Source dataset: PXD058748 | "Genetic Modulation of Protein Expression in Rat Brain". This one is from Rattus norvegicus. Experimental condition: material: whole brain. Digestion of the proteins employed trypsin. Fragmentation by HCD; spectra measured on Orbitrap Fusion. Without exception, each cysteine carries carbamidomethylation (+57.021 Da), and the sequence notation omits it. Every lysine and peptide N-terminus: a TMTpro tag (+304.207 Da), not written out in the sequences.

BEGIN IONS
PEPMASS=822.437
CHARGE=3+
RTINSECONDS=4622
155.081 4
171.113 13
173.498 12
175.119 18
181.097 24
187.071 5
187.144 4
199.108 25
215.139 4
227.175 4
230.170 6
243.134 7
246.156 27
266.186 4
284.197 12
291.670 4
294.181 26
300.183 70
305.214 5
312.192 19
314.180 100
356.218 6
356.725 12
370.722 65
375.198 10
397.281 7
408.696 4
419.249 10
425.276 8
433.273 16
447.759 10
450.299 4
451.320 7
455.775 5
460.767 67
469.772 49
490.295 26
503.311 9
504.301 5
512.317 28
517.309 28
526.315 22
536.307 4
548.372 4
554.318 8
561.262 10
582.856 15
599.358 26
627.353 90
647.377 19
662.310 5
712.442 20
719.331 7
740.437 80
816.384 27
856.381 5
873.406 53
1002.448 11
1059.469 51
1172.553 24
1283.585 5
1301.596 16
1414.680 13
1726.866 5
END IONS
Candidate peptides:
* QGHLPTILELGEGPGTGEEAR | very strong
Monoisotopic mass: 2464.2883 Da
Share of listed intensity explained: 84%
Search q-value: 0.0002
Precursor neutral mass: 2464.289 Da
Peak labels:
155.081 → int. GP
171.113 → int. LG
175.119 → y1
181.097 → int. PT-H2O
187.071 → int. GE
187.144 → int. TI-CO
199.108 → int. PT
215.139 → int. TI
227.175 → int. IL
243.134 → int. LE
246.156 → y2
294.181 → int. LPT-H2O
305.214 → intact tag
312.192 → int. LPT
314.180 → b3^2
356.218 → int. ILE
370.722 → b4^2
375.198 → y3
408.696 → y8^2
419.249 → b5^2
425.276 → int. LPTI
433.273 → b1
460.767 → b6-H2O^2
469.772 → b6^2
490.295 → b2
517.309 → b7-H2O^2
526.315 → b7^2
554.318 → int. PTILE
561.262 → y5
582.856 → b8^2
599.358 → a3
627.353 → b3
647.377 → b9^2
662.310 → y6
712.442 → a4
719.331 → y7
740.437 → b4
816.384 → y8
856.381 → y9-NH3
873.406 → y9
1002.448 → y10
1059.469 → y11
1172.553 → y12
1283.585 → y13-H2O
1301.596 → y13
1414.680 → y14